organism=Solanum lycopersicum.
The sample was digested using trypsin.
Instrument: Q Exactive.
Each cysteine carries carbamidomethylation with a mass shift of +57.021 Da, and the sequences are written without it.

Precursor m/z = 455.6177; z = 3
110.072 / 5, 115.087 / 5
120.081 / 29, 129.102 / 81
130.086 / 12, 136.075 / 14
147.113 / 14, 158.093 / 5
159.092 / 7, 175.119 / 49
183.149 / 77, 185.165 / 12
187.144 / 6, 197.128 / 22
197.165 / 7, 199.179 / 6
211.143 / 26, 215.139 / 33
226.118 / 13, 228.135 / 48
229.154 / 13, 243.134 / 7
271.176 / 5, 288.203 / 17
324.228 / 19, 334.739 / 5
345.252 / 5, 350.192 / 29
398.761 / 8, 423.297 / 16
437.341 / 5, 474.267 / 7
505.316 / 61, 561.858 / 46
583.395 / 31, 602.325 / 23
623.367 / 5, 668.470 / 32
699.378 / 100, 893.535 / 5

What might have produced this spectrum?
ELLVNGRPVVIR - almost certain, 99%

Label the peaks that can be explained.
y1-NH3 (158.093), y1 (175.119), a2 (215.139), b2 (243.134), y2-NH3 (271.176), y2 (288.203), y7²⁺ (398.761), y9²⁺ (505.316), y10²⁺ (561.858), y5 (583.395), y8-NH3 (893.535)

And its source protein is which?
beta-galactosidase (A0A3Q7HJ31), residues 166 to 177.

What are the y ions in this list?
y1, y2, y5, y7, y9 and y10.

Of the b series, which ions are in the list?
b2.